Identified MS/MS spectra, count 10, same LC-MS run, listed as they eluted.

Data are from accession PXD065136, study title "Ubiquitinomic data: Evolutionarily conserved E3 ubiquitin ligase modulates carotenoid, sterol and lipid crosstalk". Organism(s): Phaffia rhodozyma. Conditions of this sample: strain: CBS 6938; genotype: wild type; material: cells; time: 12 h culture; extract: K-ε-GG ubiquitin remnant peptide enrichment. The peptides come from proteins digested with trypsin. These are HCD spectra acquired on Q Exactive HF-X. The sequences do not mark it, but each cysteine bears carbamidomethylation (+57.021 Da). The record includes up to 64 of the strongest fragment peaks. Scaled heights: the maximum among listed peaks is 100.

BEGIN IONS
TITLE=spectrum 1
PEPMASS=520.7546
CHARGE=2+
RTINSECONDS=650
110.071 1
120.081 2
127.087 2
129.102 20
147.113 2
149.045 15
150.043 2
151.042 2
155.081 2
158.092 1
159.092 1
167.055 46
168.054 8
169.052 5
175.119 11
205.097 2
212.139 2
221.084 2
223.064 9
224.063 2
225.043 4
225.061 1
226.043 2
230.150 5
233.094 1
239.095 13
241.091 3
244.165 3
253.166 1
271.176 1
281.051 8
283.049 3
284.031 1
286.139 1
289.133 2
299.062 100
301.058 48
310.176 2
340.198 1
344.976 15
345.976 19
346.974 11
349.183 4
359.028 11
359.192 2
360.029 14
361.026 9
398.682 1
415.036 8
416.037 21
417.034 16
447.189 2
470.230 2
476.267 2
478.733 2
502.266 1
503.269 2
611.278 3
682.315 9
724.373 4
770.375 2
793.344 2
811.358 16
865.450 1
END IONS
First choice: TKEAFDSSR
Chance of being right: 90%
Calculated monoisotopic mass: 1039.4934 Da
Explained intensity: 11%
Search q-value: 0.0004
Order taken from the database: F5-D6
Marked peaks:
120.081	imm F
158.092	y1-NH3
175.119	y1
212.139	b2-H2O
230.150	b2
349.183	y3
359.192	b3
470.230	y8 2+
611.278	y5
682.315	y6
793.344	y7-H2O
811.358	y7

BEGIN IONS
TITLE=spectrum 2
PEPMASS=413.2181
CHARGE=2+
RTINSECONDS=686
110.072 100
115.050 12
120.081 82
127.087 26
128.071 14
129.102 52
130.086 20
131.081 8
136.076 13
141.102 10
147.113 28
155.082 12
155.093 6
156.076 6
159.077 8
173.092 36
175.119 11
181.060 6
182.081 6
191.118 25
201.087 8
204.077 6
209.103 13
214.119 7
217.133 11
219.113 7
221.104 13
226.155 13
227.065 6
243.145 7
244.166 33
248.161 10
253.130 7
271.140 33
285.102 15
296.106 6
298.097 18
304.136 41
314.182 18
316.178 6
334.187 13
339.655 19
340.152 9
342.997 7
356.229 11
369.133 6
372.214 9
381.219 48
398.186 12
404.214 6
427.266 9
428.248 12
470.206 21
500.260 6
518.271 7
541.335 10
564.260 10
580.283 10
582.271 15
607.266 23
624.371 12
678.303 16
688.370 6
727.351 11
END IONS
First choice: HM(+15.99)IPSPK
Chance of being right: 99%
Calculated monoisotopic mass: 824.4215 Da
Explained intensity: 40%
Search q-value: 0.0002
Order taken from the database: P4-S5
Marked peaks:
110.072	imm H
129.102	y1-H2O
130.086	y1-NH3
147.113	y1
221.104	b2-CH4SO
226.155	y2-H2O
244.166	y2
285.102	b2
334.187	b3-CH4SO
381.219	p-CH4SO 2+
398.186	b3
404.214	p-H2O 2+
428.248	y4
518.271	b5-CH4SO
541.335	y5
564.260	b5-H2O
582.271	b5
624.371	y6-CH4SO
688.370	y6

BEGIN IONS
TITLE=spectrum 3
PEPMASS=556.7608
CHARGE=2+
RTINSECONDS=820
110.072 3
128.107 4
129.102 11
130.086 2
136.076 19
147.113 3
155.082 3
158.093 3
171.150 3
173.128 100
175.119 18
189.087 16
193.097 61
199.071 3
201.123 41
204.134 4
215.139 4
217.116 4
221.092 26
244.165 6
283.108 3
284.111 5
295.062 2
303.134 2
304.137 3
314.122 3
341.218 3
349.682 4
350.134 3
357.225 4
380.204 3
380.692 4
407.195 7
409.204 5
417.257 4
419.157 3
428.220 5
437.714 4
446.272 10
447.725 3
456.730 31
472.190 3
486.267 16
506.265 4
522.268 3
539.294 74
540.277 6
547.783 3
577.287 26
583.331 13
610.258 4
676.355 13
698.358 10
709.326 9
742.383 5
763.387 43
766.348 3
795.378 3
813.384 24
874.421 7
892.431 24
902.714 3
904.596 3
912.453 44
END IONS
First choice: GYESVCK(+114.04)R
Chance of being right: 99%
Calculated monoisotopic mass: 1111.5080 Da
Explained intensity: 32%
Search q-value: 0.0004
Order taken from the database: G1-Y2
Marked peaks:
136.076	imm Y
158.093	y1-NH3
175.119	y1
193.097	a2
221.092	b2
350.134	b3
417.257	y2
419.157	b4-H2O
437.714	y6-H2O 2+
577.287	y3
676.355	y4
763.387	y5
874.421	y6-H2O
892.431	y6

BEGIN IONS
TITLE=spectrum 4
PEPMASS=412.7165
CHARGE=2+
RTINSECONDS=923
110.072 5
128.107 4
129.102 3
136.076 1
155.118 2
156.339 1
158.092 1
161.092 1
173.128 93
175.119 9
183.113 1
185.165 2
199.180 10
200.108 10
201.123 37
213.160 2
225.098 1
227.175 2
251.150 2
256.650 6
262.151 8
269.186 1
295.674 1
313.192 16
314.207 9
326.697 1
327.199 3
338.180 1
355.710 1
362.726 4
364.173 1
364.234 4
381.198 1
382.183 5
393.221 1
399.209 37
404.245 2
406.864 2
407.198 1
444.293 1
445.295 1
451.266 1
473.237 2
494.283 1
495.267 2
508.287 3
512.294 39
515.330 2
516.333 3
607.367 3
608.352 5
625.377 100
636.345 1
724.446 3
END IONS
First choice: TSQGIYR
Chance of being right: 90%
Calculated monoisotopic mass: 823.4188 Da
Explained intensity: 4%
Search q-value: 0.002
Order taken from the database: T1-S2
Marked peaks:
136.076	imm Y
158.092	y1-NH3
161.092	a2
175.119	y1
338.180	y2
451.266	y3
508.287	y4
636.345	y5

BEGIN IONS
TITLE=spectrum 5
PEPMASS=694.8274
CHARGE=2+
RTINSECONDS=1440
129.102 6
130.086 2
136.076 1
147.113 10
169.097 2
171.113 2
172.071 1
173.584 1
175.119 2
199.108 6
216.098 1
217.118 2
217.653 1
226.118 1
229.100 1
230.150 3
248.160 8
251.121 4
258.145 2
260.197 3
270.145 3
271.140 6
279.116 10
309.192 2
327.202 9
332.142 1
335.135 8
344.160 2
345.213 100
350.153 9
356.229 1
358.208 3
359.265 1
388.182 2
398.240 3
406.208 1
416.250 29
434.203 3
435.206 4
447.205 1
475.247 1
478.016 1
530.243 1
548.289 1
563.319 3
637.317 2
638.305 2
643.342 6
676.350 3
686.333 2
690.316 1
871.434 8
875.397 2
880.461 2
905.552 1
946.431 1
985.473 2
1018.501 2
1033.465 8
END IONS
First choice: GASSTNPMPTSPNK
Chance of being right: 90%
Calculated monoisotopic mass: 1387.6402 Da
Explained intensity: 12%
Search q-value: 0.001
Order taken from the database: G1-S3, S4-T5, P7-M8, P9-S11, P12-N13
Marked peaks:
129.102	y1-H2O
130.086	y1-NH3
147.113	y1
216.098	b3
358.208	y3
643.342	y6
871.434	y8
985.473	y9

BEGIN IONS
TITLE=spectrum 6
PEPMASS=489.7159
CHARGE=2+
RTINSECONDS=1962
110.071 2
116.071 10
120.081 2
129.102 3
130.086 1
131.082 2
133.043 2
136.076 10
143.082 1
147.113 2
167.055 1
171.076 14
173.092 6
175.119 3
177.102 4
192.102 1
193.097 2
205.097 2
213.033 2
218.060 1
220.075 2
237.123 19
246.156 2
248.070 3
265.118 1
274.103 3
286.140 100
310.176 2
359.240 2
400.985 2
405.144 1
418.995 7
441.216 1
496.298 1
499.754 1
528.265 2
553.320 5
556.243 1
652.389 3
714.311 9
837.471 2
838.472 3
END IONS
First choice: TYSADMYK
Chance of being right: 99%
Calculated monoisotopic mass: 977.4164 Da
Explained intensity: 21%
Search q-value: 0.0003
Order taken from the database: T1-Y2, S3-A4
Marked peaks:
129.102	y1-H2O
130.086	y1-NH3
136.076	imm Y
147.113	y1
237.123	a2
265.118	b2
310.176	y2
441.216	y3
556.243	y4
714.311	y6

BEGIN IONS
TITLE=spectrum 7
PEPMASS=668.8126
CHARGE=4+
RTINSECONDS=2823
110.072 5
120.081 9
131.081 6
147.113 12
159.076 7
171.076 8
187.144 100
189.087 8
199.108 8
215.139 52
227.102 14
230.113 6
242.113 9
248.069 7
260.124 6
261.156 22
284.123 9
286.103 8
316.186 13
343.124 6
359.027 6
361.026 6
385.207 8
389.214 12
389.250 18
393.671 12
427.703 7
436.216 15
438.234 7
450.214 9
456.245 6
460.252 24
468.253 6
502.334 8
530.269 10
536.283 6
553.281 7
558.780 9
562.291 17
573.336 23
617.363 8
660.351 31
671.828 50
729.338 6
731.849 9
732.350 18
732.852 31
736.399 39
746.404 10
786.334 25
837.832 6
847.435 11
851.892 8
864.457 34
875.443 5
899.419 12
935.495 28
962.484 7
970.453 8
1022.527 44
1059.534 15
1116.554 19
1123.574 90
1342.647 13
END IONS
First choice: VFHQCNLAGTSDPEGPSEEDIK(+114.04)K
Chance of being right: 98%
Calculated monoisotopic mass: 2671.2184 Da
Explained intensity: 29%
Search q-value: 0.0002
Order taken from the database: V1-N6, G9-S11, P13-E14
Marked peaks:
110.072	imm H
120.081	imm F
147.113	y1
230.113	internal-AGT
242.113	internal-GPS
284.123	internal-PEG
389.250	y2
393.671	b6 2+
450.214	b7 2+
502.334	y3
530.269	y8 2+
558.780	y9 2+
617.363	y4
671.828	y11 2+
729.338	y12 2+
746.404	y5
786.334	b6
851.892	y15 2+
875.443	y6
899.419	b7
962.484	y7
970.453	b8
1059.534	y8
1116.554	y9
1342.647	y11
Probably co-isolated: TLTSAQYLAQGGK [z=2] - b2 215.139, y3 261.156, b3 316.186, y4 389.214, y5 460.252, y6 573.336, y7 736.399, y8 864.457, y9 935.495, y10 1022.527, y11 1123.574

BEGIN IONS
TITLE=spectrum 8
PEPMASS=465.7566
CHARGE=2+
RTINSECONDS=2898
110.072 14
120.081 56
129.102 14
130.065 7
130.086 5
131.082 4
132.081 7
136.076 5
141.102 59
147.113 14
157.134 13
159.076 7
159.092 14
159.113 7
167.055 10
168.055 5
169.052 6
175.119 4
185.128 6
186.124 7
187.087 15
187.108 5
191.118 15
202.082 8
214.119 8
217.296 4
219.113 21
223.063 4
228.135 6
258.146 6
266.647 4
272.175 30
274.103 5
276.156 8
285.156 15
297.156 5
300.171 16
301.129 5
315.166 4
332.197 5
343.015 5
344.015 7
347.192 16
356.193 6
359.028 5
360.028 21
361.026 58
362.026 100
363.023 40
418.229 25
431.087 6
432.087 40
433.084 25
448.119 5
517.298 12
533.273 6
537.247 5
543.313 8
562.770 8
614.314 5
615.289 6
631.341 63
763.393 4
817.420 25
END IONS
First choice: LWNVAAEK
Chance of being right: 99%
Calculated monoisotopic mass: 929.4971 Da
Explained intensity: 29%
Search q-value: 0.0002
Order taken from the database: none
Marked peaks:
129.102	y1-H2O
130.086	y1-NH3
147.113	y1
159.092	imm W
258.146	y2-H2O
272.175	a2
276.156	y2
285.156	internal-NVA
300.171	b2
347.192	y3
356.193	internal-NVAA
418.229	y4
517.298	y5
614.314	y6-NH3
631.341	y6
817.420	y7

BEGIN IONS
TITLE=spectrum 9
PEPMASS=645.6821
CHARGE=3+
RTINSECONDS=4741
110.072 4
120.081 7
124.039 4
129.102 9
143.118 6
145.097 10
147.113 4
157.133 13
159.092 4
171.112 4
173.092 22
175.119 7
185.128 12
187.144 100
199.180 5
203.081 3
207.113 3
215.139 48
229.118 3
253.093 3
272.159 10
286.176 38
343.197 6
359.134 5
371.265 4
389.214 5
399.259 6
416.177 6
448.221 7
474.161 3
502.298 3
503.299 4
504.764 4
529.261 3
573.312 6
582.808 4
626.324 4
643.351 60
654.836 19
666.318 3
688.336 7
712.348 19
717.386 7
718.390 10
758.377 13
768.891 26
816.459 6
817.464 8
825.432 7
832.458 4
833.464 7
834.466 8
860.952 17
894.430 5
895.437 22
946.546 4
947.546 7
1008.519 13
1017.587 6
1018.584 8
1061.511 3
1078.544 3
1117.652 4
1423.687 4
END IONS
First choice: TIAIIDGSGVIHDPSGLNR
Chance of being right: 99%
Calculated monoisotopic mass: 1934.0221 Da
Explained intensity: 68%
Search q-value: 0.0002
Order taken from the database: T1-I2, G9-V10, P14-N18
Marked peaks:
110.072	imm H
143.118	internal-GL-CO
157.133	internal-IA-CO
171.112	internal-GL
175.119	y1
185.128	internal-IA
187.144	a2
215.139	b2
229.118	internal-ID
253.093	internal-HD
286.176	b3
371.265	a4
399.259	b4
448.221	y8 2+
504.764	y9 2+
582.808	y11 2+
626.324	y12 2+
643.351	y6
654.836	y13 2+
712.348	y14 2+
758.377	y7
768.891	y15 2+
825.432	y16 2+
860.952	y17 2+
895.437	y8
1008.519	y9
1423.687	y14

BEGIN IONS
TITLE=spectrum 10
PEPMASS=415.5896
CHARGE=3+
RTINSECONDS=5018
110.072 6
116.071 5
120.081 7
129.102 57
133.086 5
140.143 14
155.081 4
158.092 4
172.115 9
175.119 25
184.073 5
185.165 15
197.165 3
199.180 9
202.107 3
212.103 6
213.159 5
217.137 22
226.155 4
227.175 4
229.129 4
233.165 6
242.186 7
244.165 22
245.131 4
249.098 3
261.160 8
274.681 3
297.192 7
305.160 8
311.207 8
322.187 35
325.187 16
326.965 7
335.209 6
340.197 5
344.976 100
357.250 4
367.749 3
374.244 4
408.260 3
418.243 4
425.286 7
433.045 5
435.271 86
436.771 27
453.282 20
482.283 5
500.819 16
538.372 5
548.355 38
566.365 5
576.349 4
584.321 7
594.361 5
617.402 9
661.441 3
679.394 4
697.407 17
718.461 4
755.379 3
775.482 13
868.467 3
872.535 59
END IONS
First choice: MLKPGGLILFR
Chance of being right: 99%
Calculated monoisotopic mass: 1243.7475 Da
Explained intensity: 58%
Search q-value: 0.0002
Order taken from the database: M1-L2
Marked peaks:
120.081	imm F
155.081	internal-PG
158.092	y1-NH3
175.119	y1
199.180	internal-LI-CO
212.103	internal-PGG
217.137	a2
226.155	internal-KP
227.175	internal-LI
233.165	internal-LF-CO
242.186	internal-LK
245.131	b2
261.160	internal-LF
274.681	y4 2+
305.160	y2-NH3
322.187	y2
325.187	internal-PGGL
340.197	b7-H2O 2+
374.244	internal-ILF
418.243	y3-NH3
435.271	y3
436.771	y8 2+
453.282	b9-H2O 2+
500.819	y9 2+
548.355	y4
584.321	b6
661.441	y5
679.394	b7-H2O
697.407	b7
718.461	y6
775.482	y7
872.535	y8